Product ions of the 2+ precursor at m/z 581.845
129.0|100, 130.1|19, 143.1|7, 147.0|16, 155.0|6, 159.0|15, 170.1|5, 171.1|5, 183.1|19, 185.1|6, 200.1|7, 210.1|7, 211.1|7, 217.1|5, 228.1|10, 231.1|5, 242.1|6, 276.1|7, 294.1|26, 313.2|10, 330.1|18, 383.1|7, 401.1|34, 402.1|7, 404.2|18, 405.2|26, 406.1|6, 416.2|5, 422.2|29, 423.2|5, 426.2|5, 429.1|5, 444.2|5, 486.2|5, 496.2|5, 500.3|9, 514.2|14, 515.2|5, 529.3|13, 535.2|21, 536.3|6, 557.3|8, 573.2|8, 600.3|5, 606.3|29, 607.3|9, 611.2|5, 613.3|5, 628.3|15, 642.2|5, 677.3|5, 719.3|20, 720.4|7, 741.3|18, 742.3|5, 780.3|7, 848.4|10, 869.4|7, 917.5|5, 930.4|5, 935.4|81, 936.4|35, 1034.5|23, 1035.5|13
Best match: KVSEIAIQFK
Confidence: 99%
Formula: C54H91N13O15
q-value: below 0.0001
Measured neutral mass: 1161.675 Da
Residues the ladder does not order: none
Assignments: 147.0 (y1); 294.1 (y2); 422.2 (y3); 535.2 (y4); 606.3 (y5); 719.3 (y6); 848.4 (y7); 935.4 (y8); 1034.5 (y9); 228.1 (b2); 444.2 (b4); 557.3 (b5); 628.3 (b6); 741.3 (b7); 869.4 (b8); 129.0 (y1-H2O); 276.1 (y2-H2O); 404.2 (y3-H2O); 405.2 (y3-NH3); 917.5 (y8-H2O); 210.1 (b2-H2O); 211.1 (b2-NH3); 426.2 (b4-H2O); 611.2 (b6-NH3); 200.1 (a2); 416.2 (a4); 529.3 (a5); 600.3 (a6); 406.1 (y3-NH3 iso1); 423.2 (y3 iso1); 536.3 (y4 iso1); 607.3 (y5 iso1); 720.4 (y6 iso1); 742.3 (b7 iso1); 936.4 (y8 iso1); 1035.5 (y9 iso1)

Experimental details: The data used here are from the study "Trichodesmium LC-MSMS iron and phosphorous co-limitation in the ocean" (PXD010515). The sample was prepared from Trichodesmium erythraeum IMS101. Sample conditions: strain: IMS101. Proteins were cut into peptides with trypsin. Measurements were performed with Orbitrap Fusion as the instrument. MS2 resolution: low (0.5 m/z tolerance).